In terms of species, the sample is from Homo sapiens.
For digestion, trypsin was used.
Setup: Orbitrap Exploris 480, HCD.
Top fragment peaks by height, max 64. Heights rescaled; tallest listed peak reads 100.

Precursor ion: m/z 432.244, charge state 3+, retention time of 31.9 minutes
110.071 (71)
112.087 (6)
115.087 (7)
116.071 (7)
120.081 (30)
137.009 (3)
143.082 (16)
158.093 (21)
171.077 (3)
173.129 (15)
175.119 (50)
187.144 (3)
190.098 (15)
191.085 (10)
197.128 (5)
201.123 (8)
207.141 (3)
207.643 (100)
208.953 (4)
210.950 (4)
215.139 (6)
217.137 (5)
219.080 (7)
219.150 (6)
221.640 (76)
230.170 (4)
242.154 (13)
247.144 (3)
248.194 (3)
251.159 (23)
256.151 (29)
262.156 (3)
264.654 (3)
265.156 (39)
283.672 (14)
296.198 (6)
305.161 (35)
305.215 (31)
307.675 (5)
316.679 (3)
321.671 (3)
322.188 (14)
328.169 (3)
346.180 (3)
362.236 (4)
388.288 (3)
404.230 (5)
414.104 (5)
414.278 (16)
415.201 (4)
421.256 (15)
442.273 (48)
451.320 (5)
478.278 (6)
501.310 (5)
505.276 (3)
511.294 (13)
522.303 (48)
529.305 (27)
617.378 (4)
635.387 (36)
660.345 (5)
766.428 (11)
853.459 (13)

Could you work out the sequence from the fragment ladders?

The precursor at m/z 432.244 with charge 3+ has a neutral mass of 1293.710 Da.

Beginning at water plus a proton (19.018), read the y ions from the C-terminus:
y1 175.119: +156.101 = R
y2 322.188: +147.069 = F
y3 421.256: +99.068 = V
y4 522.303: +101.047 = T
y5 635.387: +113.084 = L/I
y6 766.428: +131.041 = M
y7 853.459: +87.031 = S
MH+ exceeds the last y ion by 441.26, corresponding to H with the terminal +304.21

b fragments, read from the N-terminus, starting with one proton (1.007):
b1 442.273: +441.266 = H with the terminal +304.21
b2 529.305: +87.032 = S
b3 660.345: +131.040 = M

(+304.21)-HSMLTVFR is the matched peptide, and its calculated mass is 1293.719 Da. Caveat: nothing in these steps tells L from I.

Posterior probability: 0.99
Marked peaks: y1 = 175.119 | y2 = 322.188 | y3 = 421.256 | y4 = 522.303 | y5 = 635.387 | y6 = 766.428 | y7 = 853.459 | b1 = 442.273 | b1²⁺ = 221.640 | b2 = 529.305 | b2²⁺ = 265.156 | b3 = 660.345 | y1-NH3 = 158.093 | y2-NH3 = 305.161 | y3-NH3 = 404.230 | y4-NH3 = 505.276 | y5-H2O = 617.378 | b2-H2O = 511.294 | b2-H2O²⁺ = 256.151 | b3-H2O²⁺ = 321.671 | a1 = 414.278 | a2 = 501.310 | int(TV-CO) = 173.129 | int(LT-CO) = 187.144 | int(SM-CO) = 191.085 | int(LT-H2O) = 197.128 | int(TV) = 201.123 | int(LT) = 215.139 | int(SM) = 219.080 | int(VF-CO) = 219.150 | int(VF) = 247.144 | int(MLT-H2O) = 328.169 | int(MLT) = 346.180 | imm(H) = 110.071 | imm(R-NH3) = 112.087 | imm(F) = 120.081 | intact tag = 305.215